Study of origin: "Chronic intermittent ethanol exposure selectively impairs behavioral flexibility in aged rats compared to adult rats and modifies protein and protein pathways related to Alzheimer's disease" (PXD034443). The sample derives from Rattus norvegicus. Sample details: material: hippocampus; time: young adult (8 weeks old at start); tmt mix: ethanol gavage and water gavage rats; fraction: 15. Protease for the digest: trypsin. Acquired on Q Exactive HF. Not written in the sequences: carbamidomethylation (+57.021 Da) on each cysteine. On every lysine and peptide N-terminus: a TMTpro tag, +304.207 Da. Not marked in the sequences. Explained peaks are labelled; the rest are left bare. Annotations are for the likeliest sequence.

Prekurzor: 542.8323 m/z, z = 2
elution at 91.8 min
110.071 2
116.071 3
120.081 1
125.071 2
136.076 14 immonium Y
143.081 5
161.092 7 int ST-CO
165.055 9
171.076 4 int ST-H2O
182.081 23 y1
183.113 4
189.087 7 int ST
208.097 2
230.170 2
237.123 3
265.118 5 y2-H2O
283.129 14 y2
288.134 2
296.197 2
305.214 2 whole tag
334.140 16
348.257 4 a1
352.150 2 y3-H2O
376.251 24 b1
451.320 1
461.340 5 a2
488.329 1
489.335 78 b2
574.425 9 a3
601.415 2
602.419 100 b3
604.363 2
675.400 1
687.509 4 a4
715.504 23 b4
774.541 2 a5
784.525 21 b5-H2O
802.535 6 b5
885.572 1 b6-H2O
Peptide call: ALLLSTY
Reliability: 99%
Molecular formula: C45[13C]7H86N8[15N]2O14
Monoisotopic mass: 1083.6501 Da
Mass error: -0.0 ppm
Bond coverage: 6 of 6
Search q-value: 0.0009
Precursor neutral mass: 1083.650 Da
Specificity: one end was not made by the enzyme